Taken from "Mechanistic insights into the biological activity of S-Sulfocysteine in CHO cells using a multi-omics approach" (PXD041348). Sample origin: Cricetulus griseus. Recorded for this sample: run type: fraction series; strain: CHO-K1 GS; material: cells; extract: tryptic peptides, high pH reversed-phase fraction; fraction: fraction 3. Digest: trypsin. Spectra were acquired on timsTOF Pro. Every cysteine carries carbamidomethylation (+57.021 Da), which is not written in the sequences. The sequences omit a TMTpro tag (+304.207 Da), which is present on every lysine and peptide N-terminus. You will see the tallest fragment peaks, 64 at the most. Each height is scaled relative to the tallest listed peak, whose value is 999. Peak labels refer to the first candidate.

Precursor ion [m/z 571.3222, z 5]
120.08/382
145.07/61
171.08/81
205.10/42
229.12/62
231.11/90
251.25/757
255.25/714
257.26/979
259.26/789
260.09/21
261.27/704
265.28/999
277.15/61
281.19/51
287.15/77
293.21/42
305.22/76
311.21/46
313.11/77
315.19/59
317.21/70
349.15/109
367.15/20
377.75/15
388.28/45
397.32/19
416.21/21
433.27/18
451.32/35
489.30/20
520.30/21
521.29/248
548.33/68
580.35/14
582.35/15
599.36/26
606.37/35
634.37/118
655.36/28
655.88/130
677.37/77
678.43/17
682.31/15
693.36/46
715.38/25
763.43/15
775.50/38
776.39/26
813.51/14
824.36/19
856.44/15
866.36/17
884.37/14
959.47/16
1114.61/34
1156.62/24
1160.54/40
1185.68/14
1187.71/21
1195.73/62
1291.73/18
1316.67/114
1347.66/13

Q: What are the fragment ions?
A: 451.32 (y1+), 377.75 (y3++), 1114.61 (y7+), 1316.67 (y9+), 715.38 (y10++), 521.29 (b2+), 634.37 (b3+), 763.43 (b4+), 1195.73 (b5+), 655.88 (b6++), 606.37 (a3+), 120.08 (Imm-F)

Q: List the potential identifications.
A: TDLEKDIISDTSGDFRK, 99%

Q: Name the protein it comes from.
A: Annexin (Anxa2, A0A8C2QG32), residues 153 to 169 (not unique: other genes encoding it, 1).

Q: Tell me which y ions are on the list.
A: y1, y3, y7, y9 and y10.